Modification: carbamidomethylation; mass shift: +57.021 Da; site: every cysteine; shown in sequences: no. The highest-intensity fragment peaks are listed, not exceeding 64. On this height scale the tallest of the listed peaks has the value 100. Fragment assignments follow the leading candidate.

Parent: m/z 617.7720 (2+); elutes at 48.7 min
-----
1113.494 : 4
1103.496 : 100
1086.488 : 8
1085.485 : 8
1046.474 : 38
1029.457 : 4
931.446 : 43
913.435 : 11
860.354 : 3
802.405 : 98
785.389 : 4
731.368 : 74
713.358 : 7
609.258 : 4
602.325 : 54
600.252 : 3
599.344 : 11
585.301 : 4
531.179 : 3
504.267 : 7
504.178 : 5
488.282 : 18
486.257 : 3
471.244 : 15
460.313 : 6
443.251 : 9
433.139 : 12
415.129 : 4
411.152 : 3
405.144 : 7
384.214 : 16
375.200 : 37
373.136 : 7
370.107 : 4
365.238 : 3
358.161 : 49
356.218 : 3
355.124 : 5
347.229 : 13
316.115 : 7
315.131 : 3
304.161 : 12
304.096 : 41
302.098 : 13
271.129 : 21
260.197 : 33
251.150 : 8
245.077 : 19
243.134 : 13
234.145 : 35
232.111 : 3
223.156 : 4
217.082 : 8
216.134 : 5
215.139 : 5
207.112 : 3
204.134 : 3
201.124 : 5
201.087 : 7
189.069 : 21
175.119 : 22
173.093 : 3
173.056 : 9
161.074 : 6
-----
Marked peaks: 1103.496: y10, 802.405: y7, 731.368: y6, 602.325: y5, 931.446: y8, 304.096: b3, 1046.474: y9, 375.200: y3, 175.119: y1, 189.069: b2, 245.077: internal DE, 488.282: y4, 302.098: internal GDE, 304.161: y2, 433.139: b4, 913.435: y8-H2O, 173.056: internal GD, 1086.488: y10-H2O isotope, 217.082: internal DE-CO, 1085.485: y10-H2O, 405.144: a4, 713.358: y6-H2O, 201.087: internal EA, 316.115: internal DEA, 373.136: internal GDEA, 161.074: a2, 504.178: b5, 609.258: precursor-NH3++, 585.301: y5-NH3, 415.129: b4-H2O, 1029.457: y9-NH3, 173.093: internal EA-CO, 315.131: internal AEN
Possible identities:
1. MGDEAENIAER (confidence 99%)
Modifications: none; Formula: C48H79N15O21S; Theoretical neutral mass: 1233.5296 Da; Precursor error: -0.1 ppm; Explained intensity: 70%; Bonds covered: 10 of 10; Protein match: Phosphate-specific transport system accessory protein PhoU homolog (phoU, O67053); Organism: Aquifex aeolicus; Precursor neutral mass: 1233.529 Da

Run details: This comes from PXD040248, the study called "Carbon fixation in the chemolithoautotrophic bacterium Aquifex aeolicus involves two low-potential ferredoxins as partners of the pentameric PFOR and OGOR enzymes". Source organism: Aquifex aeolicus. Sample details: strain: VF5; material: cells; medium: SME mineral medium with thiosulfate under H2/CO2; time: late exponential phase; extract: total protein extract (5% SDS), S-Trap digestion. Digestion enzyme: trypsin. Spectra from Q Exactive, fragmentation method HCD.